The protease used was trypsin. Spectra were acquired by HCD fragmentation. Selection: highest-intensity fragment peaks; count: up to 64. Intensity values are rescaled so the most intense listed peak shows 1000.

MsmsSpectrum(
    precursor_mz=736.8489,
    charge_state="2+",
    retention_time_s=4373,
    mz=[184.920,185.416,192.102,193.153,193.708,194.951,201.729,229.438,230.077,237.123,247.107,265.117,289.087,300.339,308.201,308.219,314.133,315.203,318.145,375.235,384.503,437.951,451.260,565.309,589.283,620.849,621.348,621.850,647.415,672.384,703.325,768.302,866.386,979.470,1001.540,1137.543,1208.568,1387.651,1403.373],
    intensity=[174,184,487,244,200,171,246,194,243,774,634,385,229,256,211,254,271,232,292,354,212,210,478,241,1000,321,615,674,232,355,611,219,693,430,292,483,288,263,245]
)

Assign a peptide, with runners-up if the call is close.
#1 YTASAIYNPDTEK [0.99]

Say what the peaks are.
a2 = 237.12 | b2-H2O = 247.11 | b2 = 265.12 | internal PDT = 314.13 | b3-H2O = 318.15 | y5 = 589.28 | y6 = 703.33 | y7 = 866.39 | y8 = 979.47 | y10 = 1137.54 | y11 = 1208.57

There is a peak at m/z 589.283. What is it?
Ion: y5. m/z: 589.283. Corresponds to the last 5 residues (PDTEK), charge 1+.

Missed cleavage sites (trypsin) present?
Missed cleavages: none.

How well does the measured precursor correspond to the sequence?
By calculation the m/z is 736.8488, which means an error of +0.1 ppm.

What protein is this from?
Uncharacterized protein (CT0984, Q8KDR1), residues 209 to 221.